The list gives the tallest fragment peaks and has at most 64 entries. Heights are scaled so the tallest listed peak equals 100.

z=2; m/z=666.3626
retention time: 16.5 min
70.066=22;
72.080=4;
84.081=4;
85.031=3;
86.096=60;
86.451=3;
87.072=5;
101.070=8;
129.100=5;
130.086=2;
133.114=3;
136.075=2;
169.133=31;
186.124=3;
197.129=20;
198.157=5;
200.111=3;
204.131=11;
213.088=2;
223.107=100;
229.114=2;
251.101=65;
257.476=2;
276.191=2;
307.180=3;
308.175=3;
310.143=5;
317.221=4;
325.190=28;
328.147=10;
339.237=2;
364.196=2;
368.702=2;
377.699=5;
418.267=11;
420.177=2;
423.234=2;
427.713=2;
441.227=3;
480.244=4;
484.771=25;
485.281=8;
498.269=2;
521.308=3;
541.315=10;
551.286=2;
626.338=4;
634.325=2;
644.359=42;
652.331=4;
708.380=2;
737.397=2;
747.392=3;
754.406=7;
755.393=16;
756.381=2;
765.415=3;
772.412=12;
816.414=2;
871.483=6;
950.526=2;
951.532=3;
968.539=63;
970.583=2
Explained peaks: 204.131 y2 +GK | 317.221 y3 +L | 418.267 y4 +T | 644.359 y6 +PE | 772.412 y7 +Q | 871.483 y8 +V | 968.539 y9 +P | 484.771 y9^2 | 541.315 y10^2 +I | 251.101 b2 +SY | 129.100 y1-H2O | 130.086 y1-NH3 | 186.124 y2-H2O | 626.338 y6-H2O | 754.406 y7-H2O | 755.393 y7-NH3 | 377.699 y7-H2O^2 | 950.526 y9-H2O | 951.532 y9-NH3 | 223.107 a2 | 169.133 int(PV-CO) | 197.129 int(PV) | 310.143 int(PET-H2O) | 325.190 int(PVQ) | 328.147 int(PET) | 441.227 int(PETL) | 551.286 int(PVQPE) | 652.331 int(PVQPET) | 70.066 immonium P | 72.080 immonium V | 84.081 immonium K-NH3 | 86.096 immonium L/I | 101.070 immonium Q | 136.075 immonium Y | 485.281 y9^2 iso1
Peptide: SYIPVQPETLGK
Probability: 99%
Other possibilities: none
Modifications: none; Bonds covered: 8 of 11; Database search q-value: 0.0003; Neutral mass: 1330.711 Da

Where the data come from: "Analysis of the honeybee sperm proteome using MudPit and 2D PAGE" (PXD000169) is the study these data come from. Derived from Apis mellifera. Sample details: material: sperm; time: adult male, 2-3 weeks after emergence; method: MudPIT, strong cation exchange then C18, Agilent QTOF. Protease for the digest: trypsin.